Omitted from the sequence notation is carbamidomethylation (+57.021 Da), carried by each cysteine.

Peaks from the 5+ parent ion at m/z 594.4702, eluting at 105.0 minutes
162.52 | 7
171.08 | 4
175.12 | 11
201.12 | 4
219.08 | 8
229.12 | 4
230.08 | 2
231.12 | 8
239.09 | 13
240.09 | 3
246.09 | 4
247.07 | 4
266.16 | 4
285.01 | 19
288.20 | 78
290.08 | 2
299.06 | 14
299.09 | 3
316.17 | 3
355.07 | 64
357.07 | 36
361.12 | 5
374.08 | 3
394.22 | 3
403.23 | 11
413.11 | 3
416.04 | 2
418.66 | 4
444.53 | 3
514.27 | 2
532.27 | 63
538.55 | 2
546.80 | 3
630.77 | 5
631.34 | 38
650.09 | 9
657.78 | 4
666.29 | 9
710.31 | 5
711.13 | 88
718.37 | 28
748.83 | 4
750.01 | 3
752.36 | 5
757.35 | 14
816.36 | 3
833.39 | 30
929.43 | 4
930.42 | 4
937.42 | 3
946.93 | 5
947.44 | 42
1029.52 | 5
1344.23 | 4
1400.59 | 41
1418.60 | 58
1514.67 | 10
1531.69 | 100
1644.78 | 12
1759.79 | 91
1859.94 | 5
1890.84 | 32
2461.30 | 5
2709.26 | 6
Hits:
1. KHGAYGKNDCEASLIDMMNDSVEDLR (prob. 99%)
Formula: C121H194N36O45S3; Error: -0.5 ppm; Matched intensity: 69%; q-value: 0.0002; Source protein: Glutathione S-transferase (GST Pi, Q1G1Y5); Precursor neutral mass: 2967.315 Da; Order not shown by the fragments: K1-H2, G3-A4, Y5-E11
Assigned peaks: 175.12: y1 +R, 288.20: y2 +L, 403.23: y3 +D, 532.27: y4 +E, 631.34: y5 +V, 316.17: y5²⁺, 718.37: y6 +S, 833.39: y7 +D, 947.44: y8 +N, 266.16: b2 +KH, 394.22: b4 +GA, 630.77: b11²⁺, 666.29: b12²⁺ +A, 444.53: b12³⁺, 1418.60: b13 +S, 1531.69: b14 +L, 1644.78: b15 +I, 1759.79: b16 +D, 1890.84: b17 +M, 514.27: y4-H2O, 929.43: y8-H2O, 930.42: y8-NH3, 710.31: y12-H2O²⁺, 657.78: b12-NH3²⁺, 1400.59: b13-H2O, 1514.67: b14-NH3, 757.35: b14-H2O²⁺, 937.42: b17-NH3²⁺, 201.12: SL internal, 219.08: DM-CO internal, 229.12: ID internal, 230.08: ND internal, 246.09: MN internal, 247.07: DM internal, 290.08: CE internal, 361.12: CEA internal

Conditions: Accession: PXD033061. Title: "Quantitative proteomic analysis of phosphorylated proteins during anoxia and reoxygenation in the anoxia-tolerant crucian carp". The sample originates from Carassius carassius. Sample conditions: material: brain; extract: phosphopeptides (TiO2 enrichment). The proteins had been digested by trypsin. Data were collected on Q Exactive.